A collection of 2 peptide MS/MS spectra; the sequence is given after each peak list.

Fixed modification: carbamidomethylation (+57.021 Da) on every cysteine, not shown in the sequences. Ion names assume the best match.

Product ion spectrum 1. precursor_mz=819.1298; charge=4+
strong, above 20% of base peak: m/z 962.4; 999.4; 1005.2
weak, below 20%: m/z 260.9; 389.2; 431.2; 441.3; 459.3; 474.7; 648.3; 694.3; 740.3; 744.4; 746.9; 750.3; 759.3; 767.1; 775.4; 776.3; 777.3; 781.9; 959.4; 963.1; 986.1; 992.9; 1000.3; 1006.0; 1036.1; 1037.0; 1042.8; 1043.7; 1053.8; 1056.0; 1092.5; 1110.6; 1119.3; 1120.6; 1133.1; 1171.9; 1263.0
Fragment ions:
962.4: y9
1120.6: y11 +SA
775.4: b13 2+
1005.2: b19 2+
1263.0: b26 2+
750.3: b7-NH3
First choice: RTEPVALEHERCAAAGSSSSGSAAAALDADCR - probable, 90%
PTMs: only the fixed ones
Molecular formula: C129H213N45O51S2
Intensity explained: 47%
From protein: Lysophosphatidylserine lipase ABHD12 (ABHD12, Q8N2K0)
Protein's organism: Homo sapiens
Neutral mass: 3272.490 Da

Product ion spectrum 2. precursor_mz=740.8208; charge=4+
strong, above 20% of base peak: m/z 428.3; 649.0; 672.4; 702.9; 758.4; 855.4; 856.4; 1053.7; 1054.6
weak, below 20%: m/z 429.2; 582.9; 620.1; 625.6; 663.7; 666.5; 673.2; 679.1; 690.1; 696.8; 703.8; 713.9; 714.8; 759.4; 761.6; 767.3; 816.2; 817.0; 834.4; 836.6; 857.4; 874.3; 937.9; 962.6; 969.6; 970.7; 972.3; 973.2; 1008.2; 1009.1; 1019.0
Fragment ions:
758.4: y7
855.4: y8 +P
428.3: y8 2+
816.2: b14 2+
937.9: b16 2+ +DE
679.1: b17 3+ +C
1053.7: b18 2+ +A
702.9: b18 3+
834.4: b22 3+
759.4: y7 M+1
856.4: y8 M+1
First choice: GYHLNEEGTRCVDVDECAPPAEPCGK - probable, 90%
PTMs: only the fixed ones
Molecular formula: C121H186N36O45S3
Intensity explained: 52%
From protein: Fibulin-1 (FBLN1, P23142)
Protein's organism: Homo sapiens
Neutral mass: 2959.254 Da

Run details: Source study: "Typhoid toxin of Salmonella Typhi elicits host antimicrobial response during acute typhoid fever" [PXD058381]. Source species: Homo sapiens. enzyme=trypsin. MS2 spectra: CID, acquired on LTQ Orbitrap Elite. Fragment tolerance: 0.5 m/z.